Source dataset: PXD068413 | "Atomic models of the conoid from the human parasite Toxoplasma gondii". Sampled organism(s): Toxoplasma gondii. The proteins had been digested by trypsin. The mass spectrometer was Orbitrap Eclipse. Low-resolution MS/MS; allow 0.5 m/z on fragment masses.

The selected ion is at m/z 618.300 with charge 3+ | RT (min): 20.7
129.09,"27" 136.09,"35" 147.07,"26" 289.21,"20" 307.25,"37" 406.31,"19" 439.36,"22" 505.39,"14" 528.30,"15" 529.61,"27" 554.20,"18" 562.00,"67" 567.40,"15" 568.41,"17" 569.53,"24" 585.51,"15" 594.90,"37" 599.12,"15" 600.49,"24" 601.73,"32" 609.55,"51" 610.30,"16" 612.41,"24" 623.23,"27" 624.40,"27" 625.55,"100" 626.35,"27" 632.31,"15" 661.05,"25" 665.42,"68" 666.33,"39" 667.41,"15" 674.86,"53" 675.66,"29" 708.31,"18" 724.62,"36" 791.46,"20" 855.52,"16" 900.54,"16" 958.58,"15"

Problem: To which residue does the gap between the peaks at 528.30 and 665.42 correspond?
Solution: The gap equals 137.12 and corresponds to histidine (H), which has a residue mass of 137.06.

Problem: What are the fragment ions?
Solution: 147.07 y1 | 307.25 y2 | 406.31 y3 | 505.39 y4 | 594.90 y10 2+ | 136.09 b2 2+ | 528.30 b4 | 665.42 b5 | 439.36 b7 2+ | 568.41 b9 2+ | 625.55 b10 2+ | 674.86 b11 2+ | 724.62 b12 2+ | 129.09 y1-H2O | 289.21 y2-H2O | 612.41 parent-H2O 3+ | 666.33 b5 13C

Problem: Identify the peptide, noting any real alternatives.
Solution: LREEHPDEENVVVC(cam)K
ID confidence: confident, 99%

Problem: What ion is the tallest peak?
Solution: The m/z 625.55 peak is b10 2+, meaning the first 10 residues (LREEHPDEEN), charge 2+.

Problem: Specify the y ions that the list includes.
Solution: y1, y2, y3, y4 and y10.